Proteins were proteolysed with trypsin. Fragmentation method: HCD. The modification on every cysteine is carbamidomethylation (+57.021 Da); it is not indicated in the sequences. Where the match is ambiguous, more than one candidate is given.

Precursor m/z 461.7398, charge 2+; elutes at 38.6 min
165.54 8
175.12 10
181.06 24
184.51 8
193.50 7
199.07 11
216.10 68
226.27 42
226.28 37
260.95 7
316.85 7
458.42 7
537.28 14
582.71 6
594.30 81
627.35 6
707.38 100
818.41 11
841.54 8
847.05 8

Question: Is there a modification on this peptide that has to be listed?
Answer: Modifications to report: none.

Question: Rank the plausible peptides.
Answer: SQLGSGAFR
Match probability: 0.98
Also possible: none close

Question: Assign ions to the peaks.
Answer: 175.12 = y1 | 199.07 = b2-NH3 | 216.10 = b2 | 537.28 = y5 | 594.30 = y6 | 707.38 = y7 | 818.41 = y8-NH3

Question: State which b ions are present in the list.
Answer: b2.

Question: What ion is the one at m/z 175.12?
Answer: The peak at m/z 175.12 is the ion y1, which here means the last residue (R), charge 1+.